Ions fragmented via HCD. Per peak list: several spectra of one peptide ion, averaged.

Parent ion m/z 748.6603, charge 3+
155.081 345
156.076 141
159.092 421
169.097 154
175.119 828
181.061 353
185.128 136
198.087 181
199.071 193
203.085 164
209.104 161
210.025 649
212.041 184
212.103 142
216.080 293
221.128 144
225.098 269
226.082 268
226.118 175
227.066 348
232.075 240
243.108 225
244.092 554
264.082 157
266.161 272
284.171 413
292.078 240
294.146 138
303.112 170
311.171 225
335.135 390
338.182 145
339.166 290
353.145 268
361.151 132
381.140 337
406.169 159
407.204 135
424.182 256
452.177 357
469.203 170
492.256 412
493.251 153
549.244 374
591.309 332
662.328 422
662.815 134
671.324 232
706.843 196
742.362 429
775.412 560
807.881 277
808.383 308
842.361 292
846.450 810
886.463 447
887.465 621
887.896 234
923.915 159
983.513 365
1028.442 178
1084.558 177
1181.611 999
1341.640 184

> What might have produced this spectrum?
EDGPAC(cam)MAAC(cam)PTHALIC(cam)VDR
Estimated confidence: 99%

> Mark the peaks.
1181.611 -> y10; 175.119 -> y1; 846.450 -> y7; 775.412 -> y6; 742.362 -> y13^2; 662.328 -> y5; 492.256 -> y8^2; 549.244 -> y4; 983.513 -> y8; 452.177 -> b5-H2O; 227.066 -> b2-H2O; 155.081 -> internal-GP; 381.140 -> b4-H2O; 591.309 -> y10^2; 808.383 -> y14^2+i; 807.881 -> y14^2; 232.075 -> internal-AC(cam); 292.078 -> internal-C(cam)M; 887.896 -> y15^2; 671.324 -> y11^2; 706.843 -> y12^2; 1341.640 -> y11; 1084.558 -> y9; 226.118 -> internal-GPA; 303.112 -> internal-AAC(cam); 203.085 -> internal-MA; 209.104 -> internal-HA; 264.082 -> internal-C(cam)M-CO; 169.097 -> internal-PA; 185.128 -> internal-AL; 407.204 -> internal-PTHA; 662.815 -> y11-NH3^2

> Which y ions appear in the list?
y1, y4, y5, y6, y7, y8, y9, y10, y11, y12, y13, y14 and y15.

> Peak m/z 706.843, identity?
The signal at m/z 706.843 is annotated y12^2: the last 12 residues (ACPTHALICVDR), charge 2+.